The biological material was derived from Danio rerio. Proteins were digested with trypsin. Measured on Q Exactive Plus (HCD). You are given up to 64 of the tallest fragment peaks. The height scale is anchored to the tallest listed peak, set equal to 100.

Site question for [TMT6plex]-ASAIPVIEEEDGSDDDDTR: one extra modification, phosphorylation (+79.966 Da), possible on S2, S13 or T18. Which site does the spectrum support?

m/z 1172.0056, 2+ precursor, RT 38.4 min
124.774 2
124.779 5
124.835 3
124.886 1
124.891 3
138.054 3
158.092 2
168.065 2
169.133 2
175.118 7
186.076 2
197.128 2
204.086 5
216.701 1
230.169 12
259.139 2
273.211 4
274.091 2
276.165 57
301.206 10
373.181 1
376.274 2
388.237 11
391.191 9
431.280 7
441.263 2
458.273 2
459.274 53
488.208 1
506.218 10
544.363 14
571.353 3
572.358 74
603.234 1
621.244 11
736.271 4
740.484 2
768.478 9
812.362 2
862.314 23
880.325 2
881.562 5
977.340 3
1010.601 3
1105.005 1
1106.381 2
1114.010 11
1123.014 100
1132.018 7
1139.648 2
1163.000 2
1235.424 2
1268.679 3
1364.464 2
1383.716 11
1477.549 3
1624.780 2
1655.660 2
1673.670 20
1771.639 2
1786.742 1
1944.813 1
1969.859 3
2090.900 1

The fragment evidence, y2 at 276.165, y4 at 506.218 and y5 at 621.244, agrees with S13 but not with T18. S13 accounts for b2 at 388.237, b3 at 459.274 and b4 at 572.358, which S2 cannot do. It sits on S13: [TMT6plex]-ASAIPVIEEEDGS[Phospho]DDDDTR.

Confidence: confident, 99%
Interpreted peaks: 158.092 = y1-NH3, 169.133 = int PV-CO, 175.118 = y1, 197.128 = int PV, 230.169 = cleaved tag, 259.139 = y2-NH3, 273.211 = a1, 276.165 = y2, 301.206 = b1, 373.181 = y3-H2O, 388.237 = b2, 391.191 = y3, 431.280 = a3, 441.263 = b3-H2O, 459.274 = b3, 488.208 = y4-H2O, 506.218 = y4, 544.363 = a4, 572.358 = b4, 603.234 = y5-H2O, 621.244 = y5, 736.271 = y6, 740.484 = a6, 768.478 = b6, 862.314 = y8-H3PO4, 881.562 = b7, 977.340 = y9-H3PO4, 1010.601 = b8, 1106.381 = y10-H3PO4, 1123.014 = parent-H3PO4^2, 1139.648 = b9, 1163.000 = parent-H2O^2, 1235.424 = y11-H3PO4, 1268.679 = b10, 1364.464 = y12-H3PO4, 1383.716 = b11, 1477.549 = y13-H3PO4, 1624.780 = b14-H3PO4, 1673.670 = y15-H3PO4, 1771.639 = y15, 1786.742 = y16-H3PO4, 1944.813 = y18-H3PO4, 1969.859 = b17-H3PO4